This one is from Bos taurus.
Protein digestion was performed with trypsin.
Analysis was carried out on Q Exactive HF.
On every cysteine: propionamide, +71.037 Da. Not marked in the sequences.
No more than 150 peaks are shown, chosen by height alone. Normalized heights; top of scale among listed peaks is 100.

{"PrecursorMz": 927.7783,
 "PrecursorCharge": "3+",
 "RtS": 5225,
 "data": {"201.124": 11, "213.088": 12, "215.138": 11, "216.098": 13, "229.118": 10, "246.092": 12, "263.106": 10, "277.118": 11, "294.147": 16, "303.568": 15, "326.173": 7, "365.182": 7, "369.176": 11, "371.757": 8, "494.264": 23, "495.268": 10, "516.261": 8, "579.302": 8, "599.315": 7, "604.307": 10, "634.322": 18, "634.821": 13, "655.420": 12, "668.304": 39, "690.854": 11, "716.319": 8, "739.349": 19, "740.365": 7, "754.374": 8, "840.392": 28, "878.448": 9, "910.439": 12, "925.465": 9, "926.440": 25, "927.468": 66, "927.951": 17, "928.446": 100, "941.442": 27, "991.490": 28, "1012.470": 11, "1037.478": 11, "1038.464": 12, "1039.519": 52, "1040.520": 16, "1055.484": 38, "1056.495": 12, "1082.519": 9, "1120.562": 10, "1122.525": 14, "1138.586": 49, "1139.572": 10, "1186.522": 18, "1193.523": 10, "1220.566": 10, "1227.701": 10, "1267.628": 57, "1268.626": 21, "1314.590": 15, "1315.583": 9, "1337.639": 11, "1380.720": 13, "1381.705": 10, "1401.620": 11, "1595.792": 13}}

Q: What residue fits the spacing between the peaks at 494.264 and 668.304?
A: Between the peaks lies a gap of 174.040, matching cysteine (C) with propionamide, for which the residue mass is 174.046.

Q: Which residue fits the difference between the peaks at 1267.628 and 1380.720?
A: The gap comes to 113.092. The residue that fits is leucine or isoleucine (L/I), residue mass 113.084.

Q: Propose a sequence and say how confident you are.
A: FEALAAHDALVELSGAMNTTACSLM(ox)K (99%)

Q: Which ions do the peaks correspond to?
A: 294.147: y2 +M(ox)K, 494.264: y4 +SL, 668.304: y5 +C, 739.349: y6 +A, 840.392: y7 +T, 941.442: y8 +T, 1055.484: y9 +N, 1186.522: y10 +M, 1314.590: y12 +GA, 1401.620: y13 +S, 277.118: b2 +FE, 740.365: b7, 1039.519: b10 +DAL, 1138.586: b11 +V, 1267.628: b12 +E, 634.322: b12(2+), 1380.720: b13 +L, 690.854: b13(2+), 1595.792: b16 +SGA, 604.307: y5-CH4SO, 991.490: y9-CH4SO, 1037.478: y9-H2O, 1038.464: y9-NH3, 1122.525: y10-CH4SO, 1012.470: y19-H2O(2+), 1120.562: b11-H2O, 201.124: int. LS, 216.098: int. NT, 229.118: int. VE, 246.092: int. MN, 495.268: y4 13C, 634.821: b12(2+) 13C, 1040.520: b10 13C, 1056.495: y9 13C, 1268.626: b12 13C, 1315.583: y12 13C

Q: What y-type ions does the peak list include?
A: y2, y4, y5, y6, y7, y8, y9, y10, y12 and y13.